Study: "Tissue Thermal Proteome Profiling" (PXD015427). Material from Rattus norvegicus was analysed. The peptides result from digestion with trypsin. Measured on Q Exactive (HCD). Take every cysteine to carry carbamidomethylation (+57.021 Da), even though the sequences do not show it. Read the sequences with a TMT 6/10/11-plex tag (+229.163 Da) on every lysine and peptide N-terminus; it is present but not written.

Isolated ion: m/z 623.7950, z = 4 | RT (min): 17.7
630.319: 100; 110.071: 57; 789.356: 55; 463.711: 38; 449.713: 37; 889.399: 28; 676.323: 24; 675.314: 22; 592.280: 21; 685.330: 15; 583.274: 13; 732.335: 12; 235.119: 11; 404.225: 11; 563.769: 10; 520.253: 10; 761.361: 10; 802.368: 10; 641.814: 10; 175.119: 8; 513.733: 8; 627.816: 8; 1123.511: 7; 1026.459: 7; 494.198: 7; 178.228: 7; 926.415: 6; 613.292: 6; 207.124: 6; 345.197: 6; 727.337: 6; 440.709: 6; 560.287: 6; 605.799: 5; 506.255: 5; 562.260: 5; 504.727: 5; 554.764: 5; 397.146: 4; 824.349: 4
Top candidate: DSQDGGHLSGVSPHSGDPETQR, near certain
Modified residues: only the fixed ones | Formula: C98[13C]4H159N32[15N]O40 | Monoisotopic mass: 2491.1527 Da | Precursor mass error: -0.7 ppm | Explained intensity: 88% | Bond coverage: 18 of 21 | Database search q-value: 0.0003 | Organism: Rattus norvegicus | Neutral mass: 2491.151 Da
Fragment annotation: y1 at 175.119, y3 at 404.225, y5 at 630.319, y7 at 802.368, y8 at 889.399, y9 at 1026.459, y9++ at 513.733, y10 at 1123.511, y10++ at 562.260, y14++ at 727.337, b1 at 345.197, b3 at 560.287, b4 at 675.314, b5 at 732.335, b6 at 789.356, b7 at 926.415, b7++ at 463.711, b8++ at 520.253, b9++ at 563.769, b10++ at 592.280, b11++ at 641.814, b12++ at 685.330, b16+++ at 583.274, y5-NH3 at 613.292, y9-H2O++ at 504.727, b9-H2O++ at 554.764, b12-H2O++ at 676.323, a6 at 761.361, internal-PH-CO at 207.124, internal-PH at 235.119, internal-HSGD at 397.146, internal-PHSGD at 494.198, immonium H at 110.071